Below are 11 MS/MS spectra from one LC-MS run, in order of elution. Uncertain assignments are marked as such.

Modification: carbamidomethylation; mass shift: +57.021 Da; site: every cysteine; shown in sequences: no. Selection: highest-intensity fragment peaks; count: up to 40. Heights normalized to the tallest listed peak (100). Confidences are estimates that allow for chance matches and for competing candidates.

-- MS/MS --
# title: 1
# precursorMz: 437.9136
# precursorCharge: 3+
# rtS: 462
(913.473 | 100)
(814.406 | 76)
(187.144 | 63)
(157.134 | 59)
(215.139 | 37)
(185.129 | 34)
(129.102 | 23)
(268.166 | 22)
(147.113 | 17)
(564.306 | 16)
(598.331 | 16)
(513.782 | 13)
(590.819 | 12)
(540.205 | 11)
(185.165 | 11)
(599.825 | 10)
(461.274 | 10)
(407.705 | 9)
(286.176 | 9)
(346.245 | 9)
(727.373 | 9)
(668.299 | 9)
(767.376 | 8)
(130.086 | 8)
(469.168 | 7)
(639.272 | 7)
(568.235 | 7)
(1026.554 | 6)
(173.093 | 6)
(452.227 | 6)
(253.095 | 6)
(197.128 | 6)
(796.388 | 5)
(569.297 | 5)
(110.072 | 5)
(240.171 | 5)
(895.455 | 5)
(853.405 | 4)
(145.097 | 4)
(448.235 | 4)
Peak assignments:
y1+: 147.113
y3+: 346.245
y4+: 461.274
y5+: 598.331
y6+: 727.373
y7+: 814.406
y7++: 407.705
y8+: 913.473
y9+: 1026.554
y9++: 513.782
y10++: 564.306
y11++: 599.825
b2+: 185.129
b3+: 286.176
y1-H2O+: 129.102
y1-NH3+: 130.086
y7-H2O+: 796.388
y8-H2O+: 895.455
y8-H2O++: 448.235
y11-H2O++: 590.819
b3-H2O+: 268.166
a2+: 157.134
int(AT-CO): 145.097
int(AT): 173.093
int(TL-CO): 187.144
int(TL-H2O): 197.128
int(TL): 215.139
int(HD): 253.095
int(HDAK): 452.227
int(SEHD): 469.168
imm H: 110.072
Likeliest peptide: LATLVSEHDAKK, probability 0.99
Formula: C57H98N16O19
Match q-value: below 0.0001
Protein: Tyrosine--tRNA ligase (SMACR_05150, A0A8S8ZM13)
Protein positions: 155-166
Order not fixed by the main ion series: A10-K11

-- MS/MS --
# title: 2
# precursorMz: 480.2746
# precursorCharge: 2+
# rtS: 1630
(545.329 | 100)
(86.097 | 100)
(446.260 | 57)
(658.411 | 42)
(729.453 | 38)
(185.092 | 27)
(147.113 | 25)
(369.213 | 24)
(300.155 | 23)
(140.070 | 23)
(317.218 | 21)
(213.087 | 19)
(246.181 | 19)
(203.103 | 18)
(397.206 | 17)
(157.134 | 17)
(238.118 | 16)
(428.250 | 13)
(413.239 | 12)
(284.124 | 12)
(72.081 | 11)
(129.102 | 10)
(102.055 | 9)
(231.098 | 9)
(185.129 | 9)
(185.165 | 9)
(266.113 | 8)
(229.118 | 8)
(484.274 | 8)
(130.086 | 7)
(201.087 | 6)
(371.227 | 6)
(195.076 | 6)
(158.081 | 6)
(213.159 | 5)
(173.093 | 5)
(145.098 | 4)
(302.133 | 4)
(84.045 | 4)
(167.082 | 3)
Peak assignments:
y1+: 147.113
y2+: 246.181
y3+: 317.218
y4+: 446.260
y5+: 545.329
y6+: 658.411
y7+: 729.453
b2+: 231.098
b3+: 302.133
y1-H2O+: 129.102
y1-NH3+: 130.086
y4-H2O+: 428.250
b2-H2O+: 213.087
b3-H2O+: 284.124
b4-H2O+: 397.206
a1+: 102.055
a2+: 203.103
int(TA-CO): 145.098
int(AL-CO): 157.134
int(TA): 173.093
int(AL): 185.129
int(LV-CO): 185.165
int(EA): 201.087
int(LV): 213.159
int(VE): 229.118
int(VEA): 300.155
int(ALVE): 413.239
imm V: 72.081
imm E-H2O: 84.045
imm L/I: 86.097
Likeliest peptide: ETALVEAVK, probability 0.99
Formula: C42H74N10O15
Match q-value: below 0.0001
Protein: Nucleoporin NUP82 (SMACR_05282, A0A8S8ZLS3)
Protein positions: 873-881
Order not fixed by the main ion series: E1-T2

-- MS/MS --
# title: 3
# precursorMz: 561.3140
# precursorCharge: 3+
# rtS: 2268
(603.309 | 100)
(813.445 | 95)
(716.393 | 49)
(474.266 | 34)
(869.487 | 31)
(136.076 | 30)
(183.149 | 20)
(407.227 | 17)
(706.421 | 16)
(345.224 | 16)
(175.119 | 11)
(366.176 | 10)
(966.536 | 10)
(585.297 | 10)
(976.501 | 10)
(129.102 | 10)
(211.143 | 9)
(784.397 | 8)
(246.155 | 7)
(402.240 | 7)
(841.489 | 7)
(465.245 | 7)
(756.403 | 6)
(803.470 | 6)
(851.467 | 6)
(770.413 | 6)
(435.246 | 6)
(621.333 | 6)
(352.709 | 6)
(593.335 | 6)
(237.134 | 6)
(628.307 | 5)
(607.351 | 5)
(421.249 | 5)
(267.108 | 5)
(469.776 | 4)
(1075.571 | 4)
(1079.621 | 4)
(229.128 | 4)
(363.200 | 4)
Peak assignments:
y1+: 175.119
y2+: 246.155
y3+: 345.224
y4+: 474.266
y5+: 603.309
y6+: 716.393
y7+: 813.445
y7++: 407.227
y8+: 976.501
y9+: 1075.571
b5+: 607.351
b6+: 706.421
b7+: 869.487
b7++: 435.246
b8+: 966.536
b9+: 1079.621
y2-NH3+: 229.128
y5-H2O+: 585.297
b7-H2O+: 851.467
a7+: 841.489
int(PL-CO): 183.149
int(PL): 211.143
int(VH): 237.134
int(HE): 267.108
int(VHE): 366.176
int(VHEV): 465.245
imm Y: 136.076
Likeliest peptide: IKVHEVYPLEEVAR, probability 0.99
Formula: C77H124N20O22
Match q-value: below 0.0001
Protein: Probable quinone oxidoreductase (SMACR_01165, A0A8S8ZBI7)
Protein positions: 306-319
Order not fixed by the main ion series: I1-E5

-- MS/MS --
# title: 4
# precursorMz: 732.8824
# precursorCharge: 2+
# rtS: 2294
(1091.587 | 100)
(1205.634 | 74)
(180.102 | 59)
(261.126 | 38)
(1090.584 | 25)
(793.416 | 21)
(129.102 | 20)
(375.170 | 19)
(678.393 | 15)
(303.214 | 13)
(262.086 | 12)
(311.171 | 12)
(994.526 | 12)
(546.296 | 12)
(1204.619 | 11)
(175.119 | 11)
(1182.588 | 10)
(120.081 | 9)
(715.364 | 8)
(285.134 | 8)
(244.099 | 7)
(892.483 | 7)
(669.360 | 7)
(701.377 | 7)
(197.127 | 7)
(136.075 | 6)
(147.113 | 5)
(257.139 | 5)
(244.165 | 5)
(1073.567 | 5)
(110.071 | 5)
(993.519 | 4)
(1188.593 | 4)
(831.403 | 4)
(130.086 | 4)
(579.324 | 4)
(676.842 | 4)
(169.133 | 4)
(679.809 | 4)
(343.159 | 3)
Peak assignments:
y1+: 175.119
y2+: 303.214
y4+: 579.324
y5+: 678.393
y6+: 793.416
y7+: 892.483
y8+: 993.519
y9+: 1090.584
y10+: 1204.619
b2+: 261.126
b3+: 375.170
y9-NH3+: 1073.567
b2-CH4SO+: 197.127
b3-CH4SO+: 311.171
imm F: 120.081
Likeliest peptide: IM[Oxidation]NPTVDVFEKR, probability 0.99
Formula: C64H105N17O20S
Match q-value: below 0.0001
Protein: O-acetylhomoserine aminocarboxypropyltransferase (SMACR_02379, A0A8S8ZSU4)
Protein positions: 57-68
Order not fixed by the main ion series: I1-M2, F9-E10

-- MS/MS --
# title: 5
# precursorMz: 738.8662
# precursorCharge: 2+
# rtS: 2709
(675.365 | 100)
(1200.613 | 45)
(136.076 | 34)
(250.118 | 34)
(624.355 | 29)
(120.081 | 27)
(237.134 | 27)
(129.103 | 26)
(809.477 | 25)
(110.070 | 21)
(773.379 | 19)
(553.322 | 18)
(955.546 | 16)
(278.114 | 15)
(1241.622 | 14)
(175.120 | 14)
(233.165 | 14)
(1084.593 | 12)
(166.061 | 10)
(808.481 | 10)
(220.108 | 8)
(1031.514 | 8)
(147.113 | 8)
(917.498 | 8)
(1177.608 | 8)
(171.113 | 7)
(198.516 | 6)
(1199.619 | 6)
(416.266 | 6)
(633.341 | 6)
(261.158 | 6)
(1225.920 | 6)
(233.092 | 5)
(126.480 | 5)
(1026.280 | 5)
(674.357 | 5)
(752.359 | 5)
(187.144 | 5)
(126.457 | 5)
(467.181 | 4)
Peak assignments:
y1+: 175.120
y3+: 416.266
y4+: 553.322
y5+: 624.355
y7+: 808.481
y8+: 955.546
y9+: 1084.593
y10+: 1199.619
b2+: 278.114
a2+: 250.118
imm H: 110.070
imm F: 120.081
imm Y: 136.076
Likeliest peptide: NYDEFALAHQLR, probability 0.99
Formula: C66H97N19O20
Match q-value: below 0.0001
Protein: Glutamate decarboxylase (SMACR_12755, A0A8S8ZNC3)
Protein positions: 412-423
Order not fixed by the main ion series: N1-Y2, A6-L7, Q10-L11

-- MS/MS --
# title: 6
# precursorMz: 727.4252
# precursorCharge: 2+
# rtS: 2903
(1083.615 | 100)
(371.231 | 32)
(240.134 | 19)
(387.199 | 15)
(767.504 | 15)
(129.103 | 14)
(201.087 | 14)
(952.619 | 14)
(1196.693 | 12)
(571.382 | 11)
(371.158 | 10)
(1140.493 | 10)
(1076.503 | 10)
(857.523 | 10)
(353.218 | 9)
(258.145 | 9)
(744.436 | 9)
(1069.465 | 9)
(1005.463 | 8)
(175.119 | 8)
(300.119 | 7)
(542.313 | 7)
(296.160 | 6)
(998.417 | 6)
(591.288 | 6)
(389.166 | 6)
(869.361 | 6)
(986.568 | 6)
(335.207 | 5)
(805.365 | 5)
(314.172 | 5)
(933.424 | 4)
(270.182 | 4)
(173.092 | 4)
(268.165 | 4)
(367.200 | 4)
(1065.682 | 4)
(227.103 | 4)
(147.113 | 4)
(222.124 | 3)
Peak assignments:
y1+: 175.119
y7+: 744.436
y8+: 857.523
y9+: 986.568
y10+: 1083.615
y10++: 542.313
y11+: 1196.693
b2+: 258.145
b3+: 371.231
b2-H2O+: 240.134
b3-H2O+: 353.218
int(PE): 227.103
Likeliest peptide: EKLPELTNAGILR, probability 0.99
Formula: C64H112N18O20
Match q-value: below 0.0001
Protein: Beta-lactamase-related domain-containing protein (SMACR_05655, A0A8S8ZLG5)
Protein positions: 98-110
Order not fixed by the main ion series: E1-K2, T7-L12
Looks chimeric with: EAIAAQMM[Oxidation]GFPDR (2+), giving b2+ 201.087, b3+ 314.172, y3+ 387.199, y5+ 591.288, y7+ 869.361

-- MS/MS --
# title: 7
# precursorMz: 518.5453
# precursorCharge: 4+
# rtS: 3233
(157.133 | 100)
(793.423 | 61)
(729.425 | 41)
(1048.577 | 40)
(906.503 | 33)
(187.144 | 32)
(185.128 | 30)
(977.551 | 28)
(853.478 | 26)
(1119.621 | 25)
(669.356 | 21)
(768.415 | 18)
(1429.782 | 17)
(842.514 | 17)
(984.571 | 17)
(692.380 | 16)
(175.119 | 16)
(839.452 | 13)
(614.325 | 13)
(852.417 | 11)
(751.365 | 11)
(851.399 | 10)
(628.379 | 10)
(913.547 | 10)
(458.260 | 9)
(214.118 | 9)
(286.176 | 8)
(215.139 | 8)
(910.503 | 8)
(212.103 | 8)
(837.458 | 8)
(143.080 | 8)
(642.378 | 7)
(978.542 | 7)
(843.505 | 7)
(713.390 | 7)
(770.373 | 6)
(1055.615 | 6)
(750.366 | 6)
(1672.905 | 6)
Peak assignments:
y1+: 175.119
y5+: 692.380
y6+: 793.423
y7+: 906.503
y8+: 977.551
y9+: 1048.577
y10+: 1119.621
y13+: 1429.782
y15+: 1672.905
b2+: 185.128
b3+: 286.176
b6+: 642.378
b8+: 853.478
y5-CH4SO+: 628.379
y6-CH4SO+: 729.425
y7-CH4SO+: 842.514
y8-CH4SO+: 913.547
y10-CH4SO+: 1055.615
a2+: 157.133
int(AA): 143.080
int(IT-CO): 187.144
int(PN): 212.103
int(NV): 214.118
int(IT): 215.139
int(TIKD): 458.260
Likeliest peptide: AITIKDPNVAAAITEM[Oxidation]IKR, probability 0.99
Formula: C90H159N25O28S
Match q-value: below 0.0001
Protein: Lon protease homolog, mitochondrial (PIM1, A0A8S9A5D7)
Protein positions: 182-200
Order not fixed by the main ion series: A1-I2, K5-D6, P7-N8, E15-K18

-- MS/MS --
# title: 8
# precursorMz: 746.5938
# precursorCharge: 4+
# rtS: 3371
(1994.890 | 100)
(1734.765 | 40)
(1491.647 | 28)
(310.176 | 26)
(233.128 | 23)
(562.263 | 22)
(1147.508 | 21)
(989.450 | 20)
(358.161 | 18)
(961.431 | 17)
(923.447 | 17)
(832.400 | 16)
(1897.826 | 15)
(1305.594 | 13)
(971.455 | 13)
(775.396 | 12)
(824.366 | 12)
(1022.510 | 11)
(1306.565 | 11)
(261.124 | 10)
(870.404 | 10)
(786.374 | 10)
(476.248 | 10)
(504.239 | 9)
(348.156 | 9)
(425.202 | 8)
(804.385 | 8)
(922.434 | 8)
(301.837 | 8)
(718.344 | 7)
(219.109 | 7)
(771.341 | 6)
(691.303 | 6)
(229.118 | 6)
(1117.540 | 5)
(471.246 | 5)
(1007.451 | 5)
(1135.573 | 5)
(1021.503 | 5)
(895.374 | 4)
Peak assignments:
y2+: 310.176
y3+: 425.202
y4+: 562.263
y6+: 718.344
y7+: 832.400
y8+: 961.431
y9+: 1147.508
y11+: 1305.594
y13+: 1491.647
y15++: 824.366
y16+: 1734.765
y17+: 1897.826
y18+: 1994.890
y26+++: 922.434
y27+++: 971.455
b2+: 219.109
b7+: 691.303
b8+: 804.385
b10+: 989.450
b8-H2O+: 786.374
int(PY-CO): 233.128
int(PY): 261.124
int(PYS): 348.156
Likeliest peptide: AFQGTEGLGQPYSGVGEGTWENGVHDYK, probability 0.99
Formula: C132H187N35O45
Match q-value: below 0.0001
Protein: chitinase (SMACR_06074, A0A8S8ZG41)
Protein positions: 396-423
Order not fixed by the main ion series: Q3-G7, G9-Q10, G14-V15, G16-E17, G18-T19, G23-V24, Y27-K28

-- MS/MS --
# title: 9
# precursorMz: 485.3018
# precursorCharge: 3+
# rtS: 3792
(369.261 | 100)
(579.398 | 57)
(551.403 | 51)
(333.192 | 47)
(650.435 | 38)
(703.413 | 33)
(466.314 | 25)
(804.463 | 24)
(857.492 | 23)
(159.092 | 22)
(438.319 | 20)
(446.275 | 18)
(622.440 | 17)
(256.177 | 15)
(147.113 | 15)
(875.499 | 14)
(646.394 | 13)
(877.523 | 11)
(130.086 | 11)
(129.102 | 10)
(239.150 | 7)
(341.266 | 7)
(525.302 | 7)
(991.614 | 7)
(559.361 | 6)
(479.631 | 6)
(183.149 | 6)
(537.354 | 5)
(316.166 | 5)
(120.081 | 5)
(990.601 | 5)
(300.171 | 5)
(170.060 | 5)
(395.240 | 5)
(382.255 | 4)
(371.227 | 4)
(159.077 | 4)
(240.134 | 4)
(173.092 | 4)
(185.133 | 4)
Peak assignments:
y1+: 147.113
y2+: 333.192
y3+: 446.275
y4+: 559.361
y5+: 646.394
y6+: 703.413
y7+: 804.463
y8+: 875.499
b2+: 256.177
b3+: 369.261
b3++: 185.133
b4+: 466.314
b5+: 579.398
b6+: 650.435
y1-H2O+: 129.102
y1-NH3+: 130.086
y2-NH3+: 316.166
y8-H2O+: 857.492
b2-NH3+: 239.150
b2-NH3++: 120.081
b9-H2O+: 877.523
b10-H2O+: 990.601
a3+: 341.266
a4+: 438.319
a5+: 551.403
a6+: 622.440
prec-NH3+++: 479.631
int(TG): 159.077
int(AT): 173.092
int(IW): 300.171
int(GSLI): 371.227
imm W: 159.092
Likeliest peptide: VRIPIATGSLIWK, probability 0.99
Formula: C69H116N18O16
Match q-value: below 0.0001
Protein: Uncharacterized protein (SMACR_04390, A0A8S8ZSW1)
Protein positions: 204-216
Order not fixed by the main ion series: V1-R2

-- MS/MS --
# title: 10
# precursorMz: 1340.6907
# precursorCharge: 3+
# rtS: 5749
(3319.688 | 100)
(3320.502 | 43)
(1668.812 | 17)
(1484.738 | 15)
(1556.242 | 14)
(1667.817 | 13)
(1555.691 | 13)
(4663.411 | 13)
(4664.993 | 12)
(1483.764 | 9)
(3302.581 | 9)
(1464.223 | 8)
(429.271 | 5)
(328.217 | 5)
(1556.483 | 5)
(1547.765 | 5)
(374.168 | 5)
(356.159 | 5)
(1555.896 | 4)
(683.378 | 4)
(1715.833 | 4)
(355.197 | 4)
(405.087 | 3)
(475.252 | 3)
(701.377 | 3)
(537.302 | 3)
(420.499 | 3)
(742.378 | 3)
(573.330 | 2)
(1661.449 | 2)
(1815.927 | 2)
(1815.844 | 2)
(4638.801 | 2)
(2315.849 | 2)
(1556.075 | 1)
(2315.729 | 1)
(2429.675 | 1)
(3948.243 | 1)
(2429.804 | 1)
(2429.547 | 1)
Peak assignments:
y5+: 475.252
y15+: 1483.764
y15++: 742.378
y17+: 1667.817
y33+: 3319.688
b3+: 328.217
b4+: 429.271
b6+: 573.330
b7+: 701.377
y34-NH3++: 1715.833
b7-H2O+: 683.378
int(TGSQ): 374.168
y17+ 13C: 1668.812
Likeliest peptide: TLITGSQPLPSPLNASFSHGSIFPSPGPQSLGQMLAEGAK, probability 0.60

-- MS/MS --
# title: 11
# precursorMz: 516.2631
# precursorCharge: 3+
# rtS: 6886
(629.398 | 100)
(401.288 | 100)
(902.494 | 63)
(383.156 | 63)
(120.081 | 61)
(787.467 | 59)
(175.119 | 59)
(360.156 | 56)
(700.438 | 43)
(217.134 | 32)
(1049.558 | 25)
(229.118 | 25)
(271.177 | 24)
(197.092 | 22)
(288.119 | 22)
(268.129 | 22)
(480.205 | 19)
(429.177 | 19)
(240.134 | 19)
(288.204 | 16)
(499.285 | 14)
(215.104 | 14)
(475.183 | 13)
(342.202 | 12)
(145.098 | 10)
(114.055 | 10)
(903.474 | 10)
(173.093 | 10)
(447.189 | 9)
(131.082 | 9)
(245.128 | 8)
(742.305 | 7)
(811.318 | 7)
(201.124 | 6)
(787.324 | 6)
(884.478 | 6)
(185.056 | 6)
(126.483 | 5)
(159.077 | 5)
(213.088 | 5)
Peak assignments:
y1+: 175.119
y2+: 288.204
y3+: 401.288
y5+: 629.398
y6+: 700.438
y7+: 787.467
y8+: 902.494
y9+: 1049.558
b1+: 114.055
b2+: 215.104
y2-NH3+: 271.177
y4-NH3+: 499.285
y6-NH3++: 342.202
y8-H2O+: 884.478
b2-H2O+: 197.092
b3-H2O+: 268.129
b4-H2O+: 383.156
b5-H2O+: 480.205
b7-H2O+: 742.305
int(SA-CO): 131.082
int(TA-CO): 145.098
int(SA): 159.077
int(TA): 173.093
int(LD-CO): 201.124
int(DP): 213.088
int(PF-CO): 217.134
int(LD): 229.118
int(PF): 245.128
int(TAD): 288.119
int(DPF): 360.156
int(PFDS): 447.189
int(DPFD): 475.183
imm F: 120.081
Likeliest peptide: [Acetyl]-ATADPFDSALDLLR, probability 0.99
Formula: C68H107N17O24
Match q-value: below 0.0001
Protein: F-actin-capping protein subunit beta (SMACR_05175, A0A8S8ZTX3)
Protein positions: 2-15
Order not fixed by the main ion series: A3-P5, L10-D11

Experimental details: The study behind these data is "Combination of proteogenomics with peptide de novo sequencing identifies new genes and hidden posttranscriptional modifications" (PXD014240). Sample origin: Sordaria macrospora. The sample: strain: R19027 (wild type); genotype: wild type; genome: PRJNA391581; material: mycelium; time: 7 days; medium: BMM liquid medium; method: trypsin digestion, pH 8. The digesting enzyme was trypsin.